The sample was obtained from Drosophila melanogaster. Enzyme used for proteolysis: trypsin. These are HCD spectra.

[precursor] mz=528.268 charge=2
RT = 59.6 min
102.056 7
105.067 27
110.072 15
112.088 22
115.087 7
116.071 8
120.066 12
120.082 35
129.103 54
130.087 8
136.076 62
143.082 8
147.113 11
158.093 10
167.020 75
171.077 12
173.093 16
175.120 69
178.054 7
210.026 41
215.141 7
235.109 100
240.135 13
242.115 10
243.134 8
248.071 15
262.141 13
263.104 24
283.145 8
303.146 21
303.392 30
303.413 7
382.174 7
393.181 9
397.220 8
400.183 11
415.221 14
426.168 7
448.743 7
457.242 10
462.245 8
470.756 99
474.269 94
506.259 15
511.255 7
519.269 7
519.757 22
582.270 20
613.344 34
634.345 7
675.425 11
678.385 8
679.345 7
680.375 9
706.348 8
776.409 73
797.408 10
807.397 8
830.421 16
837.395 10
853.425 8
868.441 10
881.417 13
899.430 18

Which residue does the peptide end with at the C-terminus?
It is arginine (R).

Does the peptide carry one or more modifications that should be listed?
Negative.

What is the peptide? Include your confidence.
DFYRPTTR (0.95)

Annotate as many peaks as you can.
{"immonium R-NH3": 112.088, "immonium F": 120.082, "immonium Y": 136.076, "y1-NH3+": 158.093, "y1+": 175.120, "a2+": 235.109, "b2+": 263.104, "b6-NH3++": 382.174, "y6++": 397.220, "b3+": 426.168, "y4-NH3+": 457.242, "y7-NH3++": 462.245, "y7++": 470.756, "y4+": 474.269, "prec-H2O++": 519.269, "prec-NH3++": 519.757, "b4+": 582.270, "y5-NH3+": 613.344, "y6-NH3+": 776.409, "a7+": 853.425, "b7+": 881.417}

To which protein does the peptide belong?
IP11337p (CG5321, Q4V6I6), residues 137 to 144 (not unique: other genes encoding it, 1).

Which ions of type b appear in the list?
b2, b3, b4 and b7.